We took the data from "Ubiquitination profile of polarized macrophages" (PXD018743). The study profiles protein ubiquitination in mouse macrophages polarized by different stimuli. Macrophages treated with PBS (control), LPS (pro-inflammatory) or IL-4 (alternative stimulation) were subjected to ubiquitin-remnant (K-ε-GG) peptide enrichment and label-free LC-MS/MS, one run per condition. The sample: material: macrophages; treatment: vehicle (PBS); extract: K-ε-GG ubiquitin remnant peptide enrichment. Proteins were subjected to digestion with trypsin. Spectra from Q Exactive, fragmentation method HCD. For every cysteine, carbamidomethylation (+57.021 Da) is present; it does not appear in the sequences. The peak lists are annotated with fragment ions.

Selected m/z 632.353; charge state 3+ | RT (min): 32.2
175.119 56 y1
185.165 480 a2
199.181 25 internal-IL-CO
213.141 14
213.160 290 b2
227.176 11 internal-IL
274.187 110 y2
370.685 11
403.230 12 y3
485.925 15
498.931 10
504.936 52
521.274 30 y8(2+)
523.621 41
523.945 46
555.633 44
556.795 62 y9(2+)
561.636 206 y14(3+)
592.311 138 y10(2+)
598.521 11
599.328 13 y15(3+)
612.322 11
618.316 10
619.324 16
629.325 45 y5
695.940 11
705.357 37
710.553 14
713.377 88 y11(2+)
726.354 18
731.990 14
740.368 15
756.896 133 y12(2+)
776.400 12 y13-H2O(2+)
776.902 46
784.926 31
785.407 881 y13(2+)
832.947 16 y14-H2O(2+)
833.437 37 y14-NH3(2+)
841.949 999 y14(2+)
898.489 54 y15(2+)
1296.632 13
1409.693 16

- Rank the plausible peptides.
  VILGSK[+114.0429]AAQQRPEEVR (firm, 99%)